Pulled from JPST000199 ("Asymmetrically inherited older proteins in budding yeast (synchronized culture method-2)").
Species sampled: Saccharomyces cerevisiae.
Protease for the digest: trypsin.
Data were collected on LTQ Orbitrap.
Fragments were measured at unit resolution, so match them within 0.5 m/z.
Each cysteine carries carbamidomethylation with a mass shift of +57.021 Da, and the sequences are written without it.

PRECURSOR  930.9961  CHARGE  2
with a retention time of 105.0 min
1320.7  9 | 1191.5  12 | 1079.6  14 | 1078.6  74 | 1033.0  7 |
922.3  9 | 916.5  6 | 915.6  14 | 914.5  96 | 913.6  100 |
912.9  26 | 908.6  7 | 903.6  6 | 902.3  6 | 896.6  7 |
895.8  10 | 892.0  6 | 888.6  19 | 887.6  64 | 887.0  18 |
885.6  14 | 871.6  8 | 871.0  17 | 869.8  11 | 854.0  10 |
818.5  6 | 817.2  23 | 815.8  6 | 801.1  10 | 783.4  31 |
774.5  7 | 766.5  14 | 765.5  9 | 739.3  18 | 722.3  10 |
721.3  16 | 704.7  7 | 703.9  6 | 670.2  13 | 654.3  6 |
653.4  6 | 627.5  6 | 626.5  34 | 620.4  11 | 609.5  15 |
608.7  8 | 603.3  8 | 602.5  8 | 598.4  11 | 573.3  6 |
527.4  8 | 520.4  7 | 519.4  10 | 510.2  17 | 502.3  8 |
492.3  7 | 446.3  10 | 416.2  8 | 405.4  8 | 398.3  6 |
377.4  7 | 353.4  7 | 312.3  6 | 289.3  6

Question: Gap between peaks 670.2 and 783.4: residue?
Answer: Gap of 113.2 observed, consistent with residue mass 113.1 for leucine or isoleucine (L/I).

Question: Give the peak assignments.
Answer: {"y_3": 405.4, "y_4": 519.4, "y_5": 620.4, "y_6": 721.3, "y_9": 1078.6, "y_10": 1191.5, "y_11": 1320.7, "b_6": 670.2, "b_7": 783.4, "y_4-NH3": 502.3, "y_5-NH3": 603.3, "b_6-NH3": 653.4, "b_7-H2O": 765.5, "b_7-NH3": 766.5, "y_14 2+ or y_7-NH3": 817.2, "precursor-H2O 2+": 922.3, "y_6 isotope": 722.3, "y_9 isotope": 1079.6}

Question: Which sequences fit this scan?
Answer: INIEAEIFPITTNVMR
Confidence: 99%
Other candidates: none